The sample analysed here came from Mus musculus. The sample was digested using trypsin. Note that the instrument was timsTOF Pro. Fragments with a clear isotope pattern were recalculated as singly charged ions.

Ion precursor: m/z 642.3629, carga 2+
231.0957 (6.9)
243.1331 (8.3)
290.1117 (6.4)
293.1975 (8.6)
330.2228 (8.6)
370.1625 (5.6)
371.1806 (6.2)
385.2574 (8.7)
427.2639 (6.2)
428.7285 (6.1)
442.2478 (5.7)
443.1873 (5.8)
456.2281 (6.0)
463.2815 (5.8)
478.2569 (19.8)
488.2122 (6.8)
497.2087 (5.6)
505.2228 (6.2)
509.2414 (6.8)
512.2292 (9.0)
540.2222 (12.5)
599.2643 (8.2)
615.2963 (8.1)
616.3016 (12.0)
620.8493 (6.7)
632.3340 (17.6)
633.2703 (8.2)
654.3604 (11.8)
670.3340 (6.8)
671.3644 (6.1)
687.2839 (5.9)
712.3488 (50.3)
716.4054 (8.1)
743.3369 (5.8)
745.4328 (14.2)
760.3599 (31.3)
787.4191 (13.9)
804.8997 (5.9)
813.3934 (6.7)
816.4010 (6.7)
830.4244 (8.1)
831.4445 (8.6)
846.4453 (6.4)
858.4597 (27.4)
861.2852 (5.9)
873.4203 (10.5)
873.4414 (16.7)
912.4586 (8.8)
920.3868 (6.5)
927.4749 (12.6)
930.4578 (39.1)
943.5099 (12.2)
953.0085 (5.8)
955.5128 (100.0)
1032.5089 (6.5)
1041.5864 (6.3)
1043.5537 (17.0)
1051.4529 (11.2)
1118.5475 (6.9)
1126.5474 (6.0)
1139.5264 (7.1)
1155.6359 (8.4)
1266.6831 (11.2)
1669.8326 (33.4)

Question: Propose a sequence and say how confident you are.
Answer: KSLPPMC[+57.0215]ILPK 0.99

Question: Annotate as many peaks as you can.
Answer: 858.4597: y7, 955.5128: y8 +P, 478.2569: y8++, 1155.6359: y10 +SL, 654.3604: b6, 927.4749: b8 +C[+57.0215]I, 599.2643: int. PPMC[+57.0215]I, 615.2963: int. PMC[+57.0215]IL, 712.3488: int. PPMC[+57.0215]IL

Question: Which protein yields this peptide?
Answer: Serine peptidase inhibitor, Kunitz type, 3 (Spint3, Q3UW09), residues 29 to 39.